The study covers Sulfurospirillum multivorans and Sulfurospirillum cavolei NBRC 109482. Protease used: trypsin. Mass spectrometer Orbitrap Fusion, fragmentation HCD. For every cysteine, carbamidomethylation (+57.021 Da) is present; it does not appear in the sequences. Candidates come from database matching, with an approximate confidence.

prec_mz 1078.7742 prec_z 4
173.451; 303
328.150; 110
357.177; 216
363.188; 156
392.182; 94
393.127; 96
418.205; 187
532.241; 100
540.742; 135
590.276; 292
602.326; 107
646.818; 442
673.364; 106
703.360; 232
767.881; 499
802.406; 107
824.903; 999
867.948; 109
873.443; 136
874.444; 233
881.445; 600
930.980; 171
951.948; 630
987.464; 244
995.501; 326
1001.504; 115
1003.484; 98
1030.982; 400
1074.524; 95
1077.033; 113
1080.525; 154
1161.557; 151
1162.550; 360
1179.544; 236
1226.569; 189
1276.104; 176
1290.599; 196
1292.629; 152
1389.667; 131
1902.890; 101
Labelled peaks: 363.188 is y3 | 874.444 is y7 | 1003.484 is y8 | 1074.524 is y9 | 1161.557 is y10 | 1290.599 is y11 | 1389.667 is y12 | 1902.890 is y16 | 951.948 is y16++ | 987.464 is y17++ | 1030.982 is y18++ | 1080.525 is y19++ | 1226.569 is y21++ | 1276.104 is y22++ | 540.742 is b9++ | 1179.544 is b10 | 590.276 is b10++ | 1292.629 is b11 | 646.818 is b11++ | 703.360 is b12++ | 767.881 is b13++ | 824.903 is b14++ | 881.445 is b15++ | 930.980 is b16++ | 995.501 is b17++ | 1077.033 is b18++ | 328.150 is internal-PET | 357.177 is internal-LEN | 392.182 is internal-VEY
Sequence: IAEEEHAHYVLLENIVEYVSAPETWVESAEFNHLSEK
How sure: 99%
Modified residues: none; Intensity explained: 81%; Cleavages seen: 20 of 36; From protein: Ferritin-like protein (SMUL_1029, A0AA86DZ25); Residues: 126-162; Neutral mass: 4311.068 Da; Residues the ladder does not order: I1-Y9, P22-W25, F31-L34, S35-K37